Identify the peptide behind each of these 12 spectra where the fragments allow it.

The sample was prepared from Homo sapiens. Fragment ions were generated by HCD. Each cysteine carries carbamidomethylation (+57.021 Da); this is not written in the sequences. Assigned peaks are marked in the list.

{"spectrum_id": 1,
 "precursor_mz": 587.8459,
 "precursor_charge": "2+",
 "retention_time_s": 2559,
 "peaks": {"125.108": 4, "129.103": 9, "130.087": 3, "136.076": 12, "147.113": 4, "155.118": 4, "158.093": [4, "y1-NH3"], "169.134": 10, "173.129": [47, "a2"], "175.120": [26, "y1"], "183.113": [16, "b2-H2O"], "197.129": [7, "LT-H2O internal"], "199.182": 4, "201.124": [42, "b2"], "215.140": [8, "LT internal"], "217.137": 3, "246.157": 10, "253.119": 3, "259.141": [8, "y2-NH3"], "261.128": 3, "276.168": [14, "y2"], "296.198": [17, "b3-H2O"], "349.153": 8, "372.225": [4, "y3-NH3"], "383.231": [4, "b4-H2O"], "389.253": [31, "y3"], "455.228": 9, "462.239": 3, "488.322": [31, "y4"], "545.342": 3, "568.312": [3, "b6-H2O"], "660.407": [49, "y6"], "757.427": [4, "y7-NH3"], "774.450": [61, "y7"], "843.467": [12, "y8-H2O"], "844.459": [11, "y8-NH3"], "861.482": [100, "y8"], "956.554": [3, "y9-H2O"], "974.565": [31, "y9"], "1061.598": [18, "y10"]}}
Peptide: LSLSNATVLTR, probability 99%
Elemental formula: C50H91N15O17
Monoisotopic mass: 1173.6717 Da
Cleavages seen: 9 of 10
Species: Homo sapiens
Neutral mass: 1173.677 Da
Order not shown by the fragments: A6-T7

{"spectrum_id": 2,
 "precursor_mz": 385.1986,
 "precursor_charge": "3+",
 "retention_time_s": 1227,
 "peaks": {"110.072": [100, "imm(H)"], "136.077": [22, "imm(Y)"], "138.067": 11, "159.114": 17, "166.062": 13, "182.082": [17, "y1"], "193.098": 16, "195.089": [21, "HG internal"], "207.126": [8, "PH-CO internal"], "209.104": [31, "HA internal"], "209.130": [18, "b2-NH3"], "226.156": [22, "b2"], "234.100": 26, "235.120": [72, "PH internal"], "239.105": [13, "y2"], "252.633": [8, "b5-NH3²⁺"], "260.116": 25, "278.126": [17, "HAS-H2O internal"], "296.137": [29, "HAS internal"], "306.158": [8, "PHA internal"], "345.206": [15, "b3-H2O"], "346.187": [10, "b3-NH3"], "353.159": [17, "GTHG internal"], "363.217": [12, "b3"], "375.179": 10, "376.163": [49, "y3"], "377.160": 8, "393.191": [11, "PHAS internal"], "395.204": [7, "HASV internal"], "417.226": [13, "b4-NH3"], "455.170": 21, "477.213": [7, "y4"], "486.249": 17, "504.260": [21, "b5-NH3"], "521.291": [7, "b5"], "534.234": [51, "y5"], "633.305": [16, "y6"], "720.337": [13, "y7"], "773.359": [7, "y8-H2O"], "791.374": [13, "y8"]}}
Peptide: KPHASVGTHGY, probability 99%
Elemental formula: C51H76N16O15
Monoisotopic mass: 1152.5676 Da
Cleavages seen: 9 of 10
Neutral mass: 1152.574 Da
Order not shown by the fragments: K1-P2

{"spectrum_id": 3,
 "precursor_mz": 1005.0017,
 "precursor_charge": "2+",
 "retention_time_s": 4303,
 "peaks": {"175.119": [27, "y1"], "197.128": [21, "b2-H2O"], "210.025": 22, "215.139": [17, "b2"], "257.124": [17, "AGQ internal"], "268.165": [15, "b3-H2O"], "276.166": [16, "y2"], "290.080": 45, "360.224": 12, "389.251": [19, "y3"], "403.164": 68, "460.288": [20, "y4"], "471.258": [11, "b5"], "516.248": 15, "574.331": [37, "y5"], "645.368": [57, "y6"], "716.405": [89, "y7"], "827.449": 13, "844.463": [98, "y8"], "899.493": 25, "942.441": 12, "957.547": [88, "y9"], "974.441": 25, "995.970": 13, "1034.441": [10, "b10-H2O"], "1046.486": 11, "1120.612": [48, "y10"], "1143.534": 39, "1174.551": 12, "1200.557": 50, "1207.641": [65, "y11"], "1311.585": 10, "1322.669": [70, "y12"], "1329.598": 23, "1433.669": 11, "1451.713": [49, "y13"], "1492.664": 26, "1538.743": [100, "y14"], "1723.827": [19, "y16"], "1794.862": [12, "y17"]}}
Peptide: LTAGQSEDSYLQAANALTR, probability 99%
Elemental formula: C84H137N25O32
Monoisotopic mass: 2007.9861 Da
Cleavages seen: 16 of 18
Species: Homo sapiens
Neutral mass: 2007.989 Da
Order not shown by the fragments: L1-T2, G4-Q5

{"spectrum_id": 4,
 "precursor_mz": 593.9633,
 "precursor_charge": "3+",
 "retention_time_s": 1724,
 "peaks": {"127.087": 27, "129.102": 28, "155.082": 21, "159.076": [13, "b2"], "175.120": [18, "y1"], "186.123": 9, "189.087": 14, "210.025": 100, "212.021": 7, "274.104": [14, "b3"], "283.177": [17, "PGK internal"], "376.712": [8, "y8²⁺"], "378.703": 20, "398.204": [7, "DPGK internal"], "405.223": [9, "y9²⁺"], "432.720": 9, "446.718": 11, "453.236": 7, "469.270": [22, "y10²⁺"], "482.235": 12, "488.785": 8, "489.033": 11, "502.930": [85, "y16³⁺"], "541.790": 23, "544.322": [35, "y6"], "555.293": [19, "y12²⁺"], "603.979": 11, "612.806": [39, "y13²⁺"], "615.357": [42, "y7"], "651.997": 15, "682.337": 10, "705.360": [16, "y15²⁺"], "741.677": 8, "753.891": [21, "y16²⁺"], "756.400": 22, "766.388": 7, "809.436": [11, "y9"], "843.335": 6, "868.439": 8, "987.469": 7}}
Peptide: TGDPGKN(deam)GDKGHAGLAGAR, probability 99%
Elemental formula: C72H118N26O27
Monoisotopic mass: 1778.8660 Da
Cleavages seen: 11 of 18
Species: Homo sapiens
Neutral mass: 1778.868 Da
Order not shown by the fragments: T1-G2, G5-K6, G8-D9, G14-A18

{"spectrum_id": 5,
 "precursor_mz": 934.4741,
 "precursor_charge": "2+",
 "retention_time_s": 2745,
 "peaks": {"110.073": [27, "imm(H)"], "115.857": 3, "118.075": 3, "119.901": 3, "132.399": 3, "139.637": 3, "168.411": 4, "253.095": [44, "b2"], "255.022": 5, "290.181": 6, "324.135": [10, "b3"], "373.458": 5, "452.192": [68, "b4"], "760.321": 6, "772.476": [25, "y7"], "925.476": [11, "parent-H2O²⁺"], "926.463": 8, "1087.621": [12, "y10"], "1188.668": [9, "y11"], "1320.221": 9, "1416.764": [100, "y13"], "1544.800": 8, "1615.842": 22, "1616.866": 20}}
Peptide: HDAQPMTSLDTAILAQR, probability 90%
Elemental formula: C78H130N24O27S
Monoisotopic mass: 1866.9258 Da
Cleavages seen: 6 of 16
Species: Homo sapiens
Neutral mass: 1866.934 Da
Order not shown by the fragments: H1-D2, P5-M6, S8-D10, T11-R17

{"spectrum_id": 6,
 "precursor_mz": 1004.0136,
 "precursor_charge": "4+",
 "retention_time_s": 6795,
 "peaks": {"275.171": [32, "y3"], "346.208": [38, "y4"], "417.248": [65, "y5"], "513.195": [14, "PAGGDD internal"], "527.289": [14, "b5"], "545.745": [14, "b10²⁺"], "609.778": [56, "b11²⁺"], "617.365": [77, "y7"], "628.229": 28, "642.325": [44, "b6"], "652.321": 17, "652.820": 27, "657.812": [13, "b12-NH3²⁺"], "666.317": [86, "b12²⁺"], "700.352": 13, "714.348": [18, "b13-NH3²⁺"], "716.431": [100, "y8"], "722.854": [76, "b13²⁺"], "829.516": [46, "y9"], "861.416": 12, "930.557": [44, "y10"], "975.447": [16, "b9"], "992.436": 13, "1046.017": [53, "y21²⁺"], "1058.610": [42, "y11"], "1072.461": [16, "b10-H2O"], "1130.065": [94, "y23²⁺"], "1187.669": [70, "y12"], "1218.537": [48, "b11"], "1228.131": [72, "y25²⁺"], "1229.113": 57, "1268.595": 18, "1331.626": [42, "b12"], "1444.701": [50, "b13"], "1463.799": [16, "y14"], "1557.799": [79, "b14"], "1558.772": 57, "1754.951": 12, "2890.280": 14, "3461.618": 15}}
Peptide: GLRAEDGFEDQILIPVPAPAGGDDDYIEQTLVTVAAAGK via the M+1 peak, probability 90%
Elemental formula: C177H279N45O61
Monoisotopic mass: 4011.0113 Da
Cleavages seen: 20 of 38
Species: Homo sapiens
Neutral mass: 4012.025 Da (M+1 peak)
Order not shown by the fragments: G1-E5, G7-E9, P15-V16, P17-A18, P19-D25, Y26-I27, T33-V34, A37-K39

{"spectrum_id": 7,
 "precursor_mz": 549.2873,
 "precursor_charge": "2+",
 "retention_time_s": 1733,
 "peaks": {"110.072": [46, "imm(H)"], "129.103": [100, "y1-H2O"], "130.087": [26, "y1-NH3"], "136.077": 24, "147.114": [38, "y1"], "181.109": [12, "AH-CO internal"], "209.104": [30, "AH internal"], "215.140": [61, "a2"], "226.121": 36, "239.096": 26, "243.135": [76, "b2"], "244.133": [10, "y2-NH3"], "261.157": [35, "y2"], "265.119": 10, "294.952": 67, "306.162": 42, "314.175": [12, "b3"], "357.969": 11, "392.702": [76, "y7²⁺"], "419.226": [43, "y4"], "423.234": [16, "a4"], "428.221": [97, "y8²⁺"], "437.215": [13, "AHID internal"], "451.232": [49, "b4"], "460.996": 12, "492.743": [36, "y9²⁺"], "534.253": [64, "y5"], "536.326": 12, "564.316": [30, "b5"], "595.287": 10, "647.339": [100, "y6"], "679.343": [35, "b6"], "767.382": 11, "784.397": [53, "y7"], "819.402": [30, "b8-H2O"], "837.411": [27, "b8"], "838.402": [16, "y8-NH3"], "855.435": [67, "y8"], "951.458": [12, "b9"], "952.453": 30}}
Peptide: LEAHIDSANK, probability 99%
Elemental formula: C46H76N14O17
Monoisotopic mass: 1096.5513 Da
Cleavages seen: 8 of 9
Species: Homo sapiens
Neutral mass: 1096.560 Da
Order not shown by the fragments: S7-A8

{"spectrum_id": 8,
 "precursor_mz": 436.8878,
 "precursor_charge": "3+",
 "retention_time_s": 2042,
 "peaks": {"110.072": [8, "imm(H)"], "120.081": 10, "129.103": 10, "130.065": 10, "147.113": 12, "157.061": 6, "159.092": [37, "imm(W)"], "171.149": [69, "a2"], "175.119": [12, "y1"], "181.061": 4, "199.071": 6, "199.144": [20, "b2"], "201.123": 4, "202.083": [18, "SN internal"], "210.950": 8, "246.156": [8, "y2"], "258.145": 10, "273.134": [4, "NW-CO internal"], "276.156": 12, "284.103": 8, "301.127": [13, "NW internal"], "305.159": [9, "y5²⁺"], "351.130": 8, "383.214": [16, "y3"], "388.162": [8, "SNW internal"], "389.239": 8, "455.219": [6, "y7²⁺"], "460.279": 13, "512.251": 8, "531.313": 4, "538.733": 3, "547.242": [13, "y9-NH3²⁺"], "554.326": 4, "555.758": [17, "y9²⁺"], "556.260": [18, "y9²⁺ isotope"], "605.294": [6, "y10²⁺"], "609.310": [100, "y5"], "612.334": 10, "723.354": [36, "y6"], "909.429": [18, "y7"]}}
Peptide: VVSNWNPEHAR, probability 99%
Elemental formula: C57H85N19O17
Monoisotopic mass: 1307.6371 Da
Cleavages seen: 8 of 10
Species: Homo sapiens
Neutral mass: 1307.642 Da
Order not shown by the fragments: S3-N4, P7-E8

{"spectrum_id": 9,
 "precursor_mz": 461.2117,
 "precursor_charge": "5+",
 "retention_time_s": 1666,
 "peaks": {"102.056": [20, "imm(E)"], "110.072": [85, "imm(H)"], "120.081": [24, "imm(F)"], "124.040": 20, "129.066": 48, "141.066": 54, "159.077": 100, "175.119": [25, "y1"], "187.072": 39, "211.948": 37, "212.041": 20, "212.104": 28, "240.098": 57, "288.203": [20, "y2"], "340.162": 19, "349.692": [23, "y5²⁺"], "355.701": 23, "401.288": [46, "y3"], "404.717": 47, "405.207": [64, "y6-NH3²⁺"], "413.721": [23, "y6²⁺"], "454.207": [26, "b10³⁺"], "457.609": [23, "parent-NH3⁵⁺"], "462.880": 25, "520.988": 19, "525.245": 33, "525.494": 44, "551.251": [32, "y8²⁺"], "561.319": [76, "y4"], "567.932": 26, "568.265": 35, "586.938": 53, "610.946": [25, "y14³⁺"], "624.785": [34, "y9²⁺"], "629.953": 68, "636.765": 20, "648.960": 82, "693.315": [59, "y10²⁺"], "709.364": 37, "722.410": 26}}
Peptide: QWRGEMKHFCDQHCLLR via the M+1 peak, probability 45%; alternatively Q(deam)WRGEMKHFCDQHCLLR, probability 45%
Species: Homo sapiens
Neutral mass: 2301.022 Da (M+1 peak)

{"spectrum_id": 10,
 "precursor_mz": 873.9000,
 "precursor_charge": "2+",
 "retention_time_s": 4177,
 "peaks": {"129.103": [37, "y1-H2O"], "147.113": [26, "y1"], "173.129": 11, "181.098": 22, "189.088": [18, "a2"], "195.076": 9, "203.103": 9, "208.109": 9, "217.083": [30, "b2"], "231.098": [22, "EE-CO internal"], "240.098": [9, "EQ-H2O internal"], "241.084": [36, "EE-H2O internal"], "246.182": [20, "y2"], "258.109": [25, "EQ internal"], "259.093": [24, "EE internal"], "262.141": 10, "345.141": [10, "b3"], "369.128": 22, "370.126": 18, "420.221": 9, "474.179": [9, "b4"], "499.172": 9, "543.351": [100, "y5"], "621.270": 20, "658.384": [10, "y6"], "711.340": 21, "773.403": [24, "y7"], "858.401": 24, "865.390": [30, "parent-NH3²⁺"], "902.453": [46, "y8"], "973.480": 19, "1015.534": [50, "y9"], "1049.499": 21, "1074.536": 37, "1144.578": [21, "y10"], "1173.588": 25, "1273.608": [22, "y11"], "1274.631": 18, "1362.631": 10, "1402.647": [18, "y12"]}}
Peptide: SEQEEELEDDPTVVK, probability 99%
Elemental formula: C72H115N17O33
Monoisotopic mass: 1745.7843 Da
Cleavages seen: 11 of 14
Species: Homo sapiens
Neutral mass: 1745.785 Da
Order not shown by the fragments: S1-E2, P11-V13

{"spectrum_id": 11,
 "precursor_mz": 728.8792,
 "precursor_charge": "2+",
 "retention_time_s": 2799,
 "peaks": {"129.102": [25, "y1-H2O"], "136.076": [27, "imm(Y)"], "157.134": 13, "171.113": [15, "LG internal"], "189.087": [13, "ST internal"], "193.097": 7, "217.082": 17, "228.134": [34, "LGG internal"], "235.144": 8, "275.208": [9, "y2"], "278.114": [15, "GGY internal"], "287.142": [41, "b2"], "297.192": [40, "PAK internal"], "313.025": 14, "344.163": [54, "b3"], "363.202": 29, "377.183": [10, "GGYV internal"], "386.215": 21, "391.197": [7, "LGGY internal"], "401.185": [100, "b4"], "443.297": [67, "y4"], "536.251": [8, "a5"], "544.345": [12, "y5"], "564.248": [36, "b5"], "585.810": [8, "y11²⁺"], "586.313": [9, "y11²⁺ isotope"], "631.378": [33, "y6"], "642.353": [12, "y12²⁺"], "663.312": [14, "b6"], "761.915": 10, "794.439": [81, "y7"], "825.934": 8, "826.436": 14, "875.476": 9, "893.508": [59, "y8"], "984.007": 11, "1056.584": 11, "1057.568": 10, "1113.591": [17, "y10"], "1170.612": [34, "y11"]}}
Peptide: (ac)-MLGGYVYSTPAKK, probability 99%
Elemental formula: C67H105N15O19S
Monoisotopic mass: 1455.7432 Da
Cleavages seen: 10 of 12
Species: Homo sapiens
Neutral mass: 1455.744 Da
Order not shown by the fragments: P10-A11

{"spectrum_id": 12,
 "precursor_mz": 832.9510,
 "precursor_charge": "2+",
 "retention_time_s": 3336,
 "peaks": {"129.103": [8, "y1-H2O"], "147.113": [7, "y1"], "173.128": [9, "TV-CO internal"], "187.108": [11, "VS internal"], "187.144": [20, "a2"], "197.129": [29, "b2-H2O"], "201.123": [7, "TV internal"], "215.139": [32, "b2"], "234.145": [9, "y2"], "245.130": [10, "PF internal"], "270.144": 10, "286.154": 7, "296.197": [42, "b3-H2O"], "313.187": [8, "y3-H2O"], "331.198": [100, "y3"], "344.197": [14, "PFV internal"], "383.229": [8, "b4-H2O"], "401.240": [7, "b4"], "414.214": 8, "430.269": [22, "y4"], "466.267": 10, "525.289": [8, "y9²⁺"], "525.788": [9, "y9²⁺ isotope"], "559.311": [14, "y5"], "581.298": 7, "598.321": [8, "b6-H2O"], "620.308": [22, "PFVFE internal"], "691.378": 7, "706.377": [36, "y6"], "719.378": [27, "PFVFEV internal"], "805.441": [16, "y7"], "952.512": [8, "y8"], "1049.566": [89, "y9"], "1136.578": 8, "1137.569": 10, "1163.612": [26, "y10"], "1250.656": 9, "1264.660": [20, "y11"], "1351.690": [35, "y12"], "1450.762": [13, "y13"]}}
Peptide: LTVSTNPFVFEVPSK, probability 99%
Elemental formula: C78H121N17O23
Monoisotopic mass: 1663.8821 Da
Cleavages seen: 13 of 14
Species: Homo sapiens
Neutral mass: 1663.887 Da
Order not shown by the fragments: L1-T2